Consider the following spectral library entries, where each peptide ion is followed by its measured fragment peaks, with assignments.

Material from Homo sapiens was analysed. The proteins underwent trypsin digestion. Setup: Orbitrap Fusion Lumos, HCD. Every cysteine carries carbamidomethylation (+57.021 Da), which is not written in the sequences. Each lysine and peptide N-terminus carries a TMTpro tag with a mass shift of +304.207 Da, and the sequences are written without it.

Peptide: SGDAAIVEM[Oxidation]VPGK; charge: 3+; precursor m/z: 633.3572
155.118	1	?
178.050	1	?
178.406	16	?
185.165	2	IV-CO internal
195.076	2	?
196.060	2	?
201.123	2	VE-CO internal
213.087	2	?
213.159	1	IV internal
219.116	6	?
229.118	7	VE internal
230.170	3	?
233.180	1	?
259.074	6	EM[Oxidation]-H2O internal
277.085	7	EM[Oxidation] internal
303.201	22	y3^2
305.214	3	intact tag
312.155	1	?
342.202	2	IVE internal
353.688	6	?
358.143	4	VEM[Oxidation]-H2O internal
376.153	10	VEM[Oxidation] internal
376.231	1	?
388.288	2	?
392.246	1	b1
410.230	18	?
451.320	12	y1
459.764	11	?
508.341	20	y2
524.285	1	?
564.295	9	b3
587.384	1	y3-H2O
601.341	2	?
604.391	3	?
605.394	100	y3
630.353	3	?
631.342	1	?
635.332	15	b4
678.374	3	a5
681.352	1	?
682.356	1	?
704.462	5	y4
705.366	2	?
706.369	81	b5
791.457	4	a6
818.451	1	?
819.453	60	b6
851.497	1	y5
916.542	1	y6-CH4SO
918.521	13	b7
1047.563	9	b8
1130.599	2	b9-CH4SO
1172.552	2	?
1194.597	3	b9
1195.600	3	b9+i
Estimated confidence: 99%

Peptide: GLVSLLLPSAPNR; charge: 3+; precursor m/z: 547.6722
120.081	6	?
157.097	2	PS-CO internal
158.092	1	y1-NH3
167.081	1	PS-H2O internal
169.133	7	?
173.128	2	?
175.119	4	y1
178.405	62	?
178.412	15	?
178.415	2	?
185.092	1	PS internal
197.128	2	?
199.180	1	?
212.102	2	PN internal
229.129	2	y4^2
238.118	2	?
300.155	2	?
321.172	15	y6^2
322.209	13	?
326.182	2	?
331.214	3	?
352.161	2	?
358.867	2	?
362.235	3	b1
369.188	9	y3-NH3
378.750	3	?
386.214	7	y3
418.299	2	?
419.257	2	?
447.325	2	a2
451.322	6	?
457.251	7	y4
475.320	15	b2
506.297	5	?
526.273	2	y5-H2O
533.325	2	?
544.283	15	y5
564.402	1	?
574.388	14	b3
582.360	1	?
598.391	9	?
619.380	6	?
622.384	2	?
623.325	4	y6-H2O
624.309	5	y6-NH3
641.293	2	?
641.336	100	y6
642.403	1	?
643.409	34	b4-H2O
661.420	40	b4
697.460	1	?
732.464	5	?
735.468	3	?
746.509	5	a5
754.419	15	y7
756.493	14	b5-H2O
773.501	2	?
774.504	39	b5
794.511	4	?
846.550	2	?
859.591	3	a6
867.503	5	y8
887.588	19	b6
1000.671	2	b7
Estimated confidence: 99%

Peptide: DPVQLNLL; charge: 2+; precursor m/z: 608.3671
120.081	1	?
155.118	1	?
169.133	2	PV-CO internal
178.405	30	?
178.412	9	?
178.415	1	?
183.113	6	?
197.128	7	PV internal
200.139	17	VQ-CO internal
211.107	2	?
214.155	3	QL-CO internal
225.123	4	?
228.134	15	VQ internal
230.170	1	?
242.149	3	QL internal
245.186	8	y2
259.151	3	?
294.144	2	?
294.687	10	?
296.196	7	?
305.214	2	intact tag
308.685	9	?
309.201	1	?
310.187	1	?
311.171	2	?
325.187	5	PVQ internal
338.182	8	?
339.166	6	?
341.218	2	y3-H2O
342.202	1	y3-NH3
356.192	6	QLN internal
372.714	12	?
407.228	2	?
409.280	4	?
419.238	1	?
420.241	63	b1
429.256	2	?
438.271	1	PVQL internal
451.320	2	?
516.291	1	?
517.294	64	b2
520.312	2	?
542.819	6	?
552.313	1	PVQLN internal
565.333	1	?
588.367	16	a3
615.360	1	?
616.362	100	b3
633.388	4	?
665.397	1	PVQLNL internal
716.425	8	a4
744.420	87	b4
829.510	2	a5
853.510	1	?
857.504	12	b5
943.551	3	a6
954.524	1	b6-NH3
971.546	14	b6
Estimated confidence: 99%